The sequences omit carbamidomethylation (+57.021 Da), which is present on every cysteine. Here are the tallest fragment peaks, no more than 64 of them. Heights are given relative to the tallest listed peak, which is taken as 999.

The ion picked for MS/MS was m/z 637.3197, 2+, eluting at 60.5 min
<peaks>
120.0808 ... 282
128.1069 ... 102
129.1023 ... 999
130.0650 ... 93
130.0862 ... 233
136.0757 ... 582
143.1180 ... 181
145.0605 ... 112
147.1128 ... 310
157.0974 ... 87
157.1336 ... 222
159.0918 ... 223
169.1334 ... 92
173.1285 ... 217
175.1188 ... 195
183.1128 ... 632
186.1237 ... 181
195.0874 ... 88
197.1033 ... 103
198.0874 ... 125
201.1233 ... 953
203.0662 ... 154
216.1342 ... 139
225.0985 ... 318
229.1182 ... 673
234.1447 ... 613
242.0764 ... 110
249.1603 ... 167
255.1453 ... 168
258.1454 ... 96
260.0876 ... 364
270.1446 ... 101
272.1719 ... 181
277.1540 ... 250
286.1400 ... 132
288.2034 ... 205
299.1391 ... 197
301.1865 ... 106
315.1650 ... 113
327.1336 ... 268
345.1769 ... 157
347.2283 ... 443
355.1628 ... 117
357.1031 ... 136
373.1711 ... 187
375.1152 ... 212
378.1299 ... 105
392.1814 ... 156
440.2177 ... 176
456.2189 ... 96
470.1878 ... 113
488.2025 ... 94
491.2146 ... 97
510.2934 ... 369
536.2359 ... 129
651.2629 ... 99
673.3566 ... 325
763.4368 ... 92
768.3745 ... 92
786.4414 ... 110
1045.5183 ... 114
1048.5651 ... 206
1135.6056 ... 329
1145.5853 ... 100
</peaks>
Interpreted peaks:
147.1128,y1 +K
234.1447,y2 +S
347.2283,y3 +L
510.2934,y4 +Y
673.3566,y5 +Y
786.4414,y6 +I
1045.5183,y9 +SGD
229.1182,b2 +LD
373.1711,b4 +SG
488.2025,b5 +D
129.1023,y1-H2O
130.0862,y1-NH3
216.1342,y2-H2O
355.1628,b4-H2O
470.1878,b5-H2O
201.1233,a2
345.1769,a4
242.0764,internal DSG-H2O
260.0876,internal DSG
286.1400,internal GDI
375.1152,internal DSGD
392.1814,internal DIY
440.2177,internal IYY
136.0757,immonium Y
Hits: {"LDSGDIYYLSK": "98%"}
Modifications: none; Formula: C58H88N12O20; Calculated mass: 1272.6238 Da; Precursor error: +0.8 ppm; Backbone bonds with an ion: 8 of 10; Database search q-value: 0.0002; Protein match: Nicotinate phosphoribosyltransferase (TDE_0174, Q73RB7); Protein positions: 257-267; Precursor neutral mass: 1272.625 Da; Order not shown by the fragments: L1-D2, S3-G4

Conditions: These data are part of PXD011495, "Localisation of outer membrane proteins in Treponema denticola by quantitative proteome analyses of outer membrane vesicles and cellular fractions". The sample material stems from Treponema denticola ATCC 35405. SDS-PAGE for 6 min, in-gel trypsin digestion, Orbitrap (Q Exactive) LC-MS/MS, label-free quantification with MaxQuant. Sample conditions: strain: ATCC 35405. Enzyme: trypsin. Data were collected on Q Exactive.